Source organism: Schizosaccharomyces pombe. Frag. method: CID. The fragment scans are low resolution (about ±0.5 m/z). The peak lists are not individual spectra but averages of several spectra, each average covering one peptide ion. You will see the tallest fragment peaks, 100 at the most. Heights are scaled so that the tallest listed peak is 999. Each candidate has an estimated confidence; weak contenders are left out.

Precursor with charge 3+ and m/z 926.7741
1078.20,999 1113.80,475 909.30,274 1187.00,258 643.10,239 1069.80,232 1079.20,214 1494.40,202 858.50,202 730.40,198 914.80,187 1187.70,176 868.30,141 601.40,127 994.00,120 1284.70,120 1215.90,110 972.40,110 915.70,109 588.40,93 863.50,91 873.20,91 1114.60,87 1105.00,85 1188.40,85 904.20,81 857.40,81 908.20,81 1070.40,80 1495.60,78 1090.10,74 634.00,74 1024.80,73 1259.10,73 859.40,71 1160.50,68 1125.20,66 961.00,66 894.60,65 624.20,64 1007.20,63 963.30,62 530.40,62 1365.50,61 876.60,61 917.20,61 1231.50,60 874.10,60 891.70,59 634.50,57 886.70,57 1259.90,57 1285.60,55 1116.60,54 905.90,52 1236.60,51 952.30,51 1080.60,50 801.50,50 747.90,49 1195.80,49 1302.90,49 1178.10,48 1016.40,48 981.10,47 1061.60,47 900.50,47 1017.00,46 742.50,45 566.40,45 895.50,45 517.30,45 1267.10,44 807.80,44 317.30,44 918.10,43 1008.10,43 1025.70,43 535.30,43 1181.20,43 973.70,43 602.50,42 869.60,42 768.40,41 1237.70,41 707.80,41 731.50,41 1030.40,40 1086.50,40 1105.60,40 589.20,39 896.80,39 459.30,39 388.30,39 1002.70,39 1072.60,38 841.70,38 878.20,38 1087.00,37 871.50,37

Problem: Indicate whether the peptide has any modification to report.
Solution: No reportable modification.

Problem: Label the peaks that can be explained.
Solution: y(3) at 317.30, y(4) at 388.30, y(5) at 459.30, y(6) at 530.40, b(6)-H2O at 535.30, y(7) at 601.40, y(7) isotope at 602.50, y(14)^2 at 643.10, y(8) at 730.40, y(8) isotope at 731.50, b(15)^2 at 747.90, y(9) at 801.50, y(10) at 858.50, y(10) isotope at 859.40, b(18)^2 at 904.20, b(19)^2 at 961.00, y(11) at 972.40, y(20)^2 at 994.00, y(22)^2 at 1078.20, y(12) at 1086.50, b(12)-H2O at 1105.60, y(23)^2 at 1113.80, b(23)^2 at 1125.20, y(24)^2 or b(25)-H2O^2 at 1187.00, y(25)^2 at 1215.90, b(13) at 1236.60, b(13) isotope at 1237.70, b(27)^2 at 1267.10, y(14) at 1284.70, y(14) isotope at 1285.60

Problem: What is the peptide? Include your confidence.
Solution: SSSSGFAPAHPPIEEPTNNGAEAAAAAAR [99%]

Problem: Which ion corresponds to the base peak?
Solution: m/z 1078.20, ion y(22)^2, the last 22 residues (PAHPPIEEPTNNGAEAAAAAAR), charge 2+.